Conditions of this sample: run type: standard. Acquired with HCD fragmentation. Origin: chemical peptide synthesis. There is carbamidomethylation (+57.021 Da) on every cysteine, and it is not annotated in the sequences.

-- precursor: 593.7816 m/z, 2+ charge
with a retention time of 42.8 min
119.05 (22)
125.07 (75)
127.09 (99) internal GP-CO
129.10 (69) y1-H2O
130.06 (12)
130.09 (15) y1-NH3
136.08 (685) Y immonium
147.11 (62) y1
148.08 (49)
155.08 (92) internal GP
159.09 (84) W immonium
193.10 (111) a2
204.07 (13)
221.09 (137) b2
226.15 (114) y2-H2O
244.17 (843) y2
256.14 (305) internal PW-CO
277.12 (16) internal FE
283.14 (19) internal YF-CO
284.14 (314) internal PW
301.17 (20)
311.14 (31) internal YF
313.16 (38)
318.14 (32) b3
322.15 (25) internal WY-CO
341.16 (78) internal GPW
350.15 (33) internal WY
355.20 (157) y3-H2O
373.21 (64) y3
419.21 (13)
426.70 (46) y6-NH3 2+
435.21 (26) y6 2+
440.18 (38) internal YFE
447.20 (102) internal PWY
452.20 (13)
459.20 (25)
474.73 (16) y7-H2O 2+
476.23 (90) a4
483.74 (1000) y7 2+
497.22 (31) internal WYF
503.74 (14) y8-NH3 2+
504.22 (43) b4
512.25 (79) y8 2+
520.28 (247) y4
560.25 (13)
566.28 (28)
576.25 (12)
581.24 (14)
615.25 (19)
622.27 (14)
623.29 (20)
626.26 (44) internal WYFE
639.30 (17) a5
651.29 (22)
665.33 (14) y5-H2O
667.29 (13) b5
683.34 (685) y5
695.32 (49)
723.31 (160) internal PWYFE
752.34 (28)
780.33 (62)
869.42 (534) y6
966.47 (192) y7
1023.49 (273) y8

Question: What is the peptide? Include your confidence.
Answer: {"YGPWYFEPK": "almost certain"}

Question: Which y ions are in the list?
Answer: y1, y2, y3, y4, y5, y6, y7 and y8.

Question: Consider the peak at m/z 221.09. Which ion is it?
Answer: m/z 221.09 = b2; the first 2 residues (YG), charge 1+.

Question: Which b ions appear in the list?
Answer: b2, b3, b4 and b5.